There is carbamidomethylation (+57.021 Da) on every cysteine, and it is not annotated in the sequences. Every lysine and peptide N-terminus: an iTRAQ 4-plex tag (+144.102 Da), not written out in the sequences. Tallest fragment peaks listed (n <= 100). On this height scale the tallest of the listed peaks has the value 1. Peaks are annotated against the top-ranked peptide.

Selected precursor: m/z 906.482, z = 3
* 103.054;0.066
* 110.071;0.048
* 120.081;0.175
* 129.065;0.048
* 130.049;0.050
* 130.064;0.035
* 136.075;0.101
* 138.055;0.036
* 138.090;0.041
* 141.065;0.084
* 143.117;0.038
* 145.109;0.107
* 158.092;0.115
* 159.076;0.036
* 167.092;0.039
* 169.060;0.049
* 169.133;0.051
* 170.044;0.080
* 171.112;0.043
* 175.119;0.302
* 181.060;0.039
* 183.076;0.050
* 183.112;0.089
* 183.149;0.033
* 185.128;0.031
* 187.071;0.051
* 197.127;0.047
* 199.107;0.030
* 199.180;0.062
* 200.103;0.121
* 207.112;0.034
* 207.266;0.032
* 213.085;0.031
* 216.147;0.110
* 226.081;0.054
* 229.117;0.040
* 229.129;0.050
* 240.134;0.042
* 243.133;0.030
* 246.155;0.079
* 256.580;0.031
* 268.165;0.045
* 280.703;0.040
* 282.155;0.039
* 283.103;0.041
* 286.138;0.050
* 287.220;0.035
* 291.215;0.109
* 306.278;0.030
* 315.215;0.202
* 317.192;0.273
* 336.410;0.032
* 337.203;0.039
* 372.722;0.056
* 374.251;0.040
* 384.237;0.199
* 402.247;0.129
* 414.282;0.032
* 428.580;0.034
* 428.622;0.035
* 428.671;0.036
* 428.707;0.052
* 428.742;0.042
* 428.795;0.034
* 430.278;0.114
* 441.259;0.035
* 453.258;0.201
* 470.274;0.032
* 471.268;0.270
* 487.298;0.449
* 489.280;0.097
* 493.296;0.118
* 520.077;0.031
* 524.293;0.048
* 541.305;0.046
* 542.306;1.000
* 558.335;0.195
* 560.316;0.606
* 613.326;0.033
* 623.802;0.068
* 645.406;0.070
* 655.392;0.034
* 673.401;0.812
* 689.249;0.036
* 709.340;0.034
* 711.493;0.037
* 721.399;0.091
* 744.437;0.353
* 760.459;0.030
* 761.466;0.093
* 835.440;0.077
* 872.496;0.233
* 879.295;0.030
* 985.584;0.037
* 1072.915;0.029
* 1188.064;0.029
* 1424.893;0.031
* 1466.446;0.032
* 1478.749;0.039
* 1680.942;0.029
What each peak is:
- y1, 175.12
- y2, 246.16
- y3, 317.19
- y4, 430.28
- y5, 487.30
- y6, 558.34
- y7, 721.40
- y8, 835.44
- b1, 216.15
- b2, 315.22
- b3, 402.25
- b4, 489.28
- b5, 560.32
- b6, 673.40
- b7, 744.44
- b8, 872.50
- b9, 985.58
- y1-NH3, 158.09
- y2-NH3, 229.13
- y5-NH3, 470.27
- y6-NH3, 541.31
- b3-H2O, 384.24
- b4-H2O, 471.27
- b5-H2O, 542.31
- b6-H2O, 655.39
- a2, 287.22
- a3, 374.25
- a6, 645.41
- internal AG, 129.07
- internal SA-H2O, 141.07
- internal LG-CO, 143.12
- internal SA, 159.08
- internal GE-H2O, 169.06
- internal LG, 171.11
- internal AI, 185.13
- internal GE, 187.07
- internal AQ, 200.10
- internal EV, 229.12
- internal GEV, 286.14
- Imm-Y, 136.08
- cleaved tag, 145.11
Putative IDs:
1) AVSSAIAQLLGEVAQGNENYAGIAAR (99%)
Mods: only the fixed ones; Chemical formula: C114[13C]3H193N34[15N]O39; Explained intensity: 70%; Source protein: Talin-1 (TLN1, Q9Y490); Protein positions: 1097-1122; Neutral mass: 2716.424 Da

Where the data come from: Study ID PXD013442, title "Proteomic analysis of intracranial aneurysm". This sample is of Homo sapiens origin. Experimental condition: material: brain vessel tissue; groups in itraq mix: control and three intracranial aneurysm subgroups (pooled). The protease here was trypsin. MS2 spectra: HCD, acquired on LTQ Orbitrap.